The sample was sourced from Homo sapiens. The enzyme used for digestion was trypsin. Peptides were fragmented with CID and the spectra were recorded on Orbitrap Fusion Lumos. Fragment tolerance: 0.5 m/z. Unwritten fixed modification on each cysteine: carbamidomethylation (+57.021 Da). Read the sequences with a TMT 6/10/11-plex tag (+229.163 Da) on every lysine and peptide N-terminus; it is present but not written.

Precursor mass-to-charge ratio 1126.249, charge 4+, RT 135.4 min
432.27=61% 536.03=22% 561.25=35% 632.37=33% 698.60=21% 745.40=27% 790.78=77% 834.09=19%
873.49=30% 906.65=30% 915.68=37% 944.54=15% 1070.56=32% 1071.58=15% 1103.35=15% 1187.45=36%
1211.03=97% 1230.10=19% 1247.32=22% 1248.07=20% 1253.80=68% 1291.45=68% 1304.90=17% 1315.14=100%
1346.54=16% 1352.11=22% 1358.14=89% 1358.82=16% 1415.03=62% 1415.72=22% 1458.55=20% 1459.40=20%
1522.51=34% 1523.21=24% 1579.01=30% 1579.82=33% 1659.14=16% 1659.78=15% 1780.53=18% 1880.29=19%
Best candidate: CVHGQCVPLDALSYSCQCQDGYSGALCNQAGALAEPCR (prob. 99%)
Modifications: only the fixed ones
Chemical formula: C181[13C]4H290N55[15N]O63S6
Monoisotopic mass: 4500.9639 Da
Cleavages seen: 18 of 37
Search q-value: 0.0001
Protein match: Slit homolog 1 protein (SLIT1, O75093)
Position in protein: 1386-1423
Taxon: Homo sapiens
Order not fixed by the main ion series: C1-V7, P8-D10, A11-L12, S15-Q17, C18-Q19, G21-Y22, G24-A25, C27-Q29, G31-A32, P36-R38
Fragment matches: 432.27 (y3); 561.25 (y4); 632.37 (y5); 745.40 (y6); 873.49 (y8); 944.54 (y9); 1346.54 (y12); 1070.56 (b7); 536.03 (b7++); 698.60 (b10++); 1579.82 (b12); 790.78 (b12++); 834.09 (b13++); 915.68 (b14++); 1103.35 (b17++); 1247.32 (b19++); 1304.90 (b20++); 1415.03 (b22++); 1458.55 (b23++); 1522.51 (b25++); 1579.01 (b26++); 906.65 (b14-H2O++); 1659.14 (b27++ or y30-H2O++); 1071.58 (b7 isotope)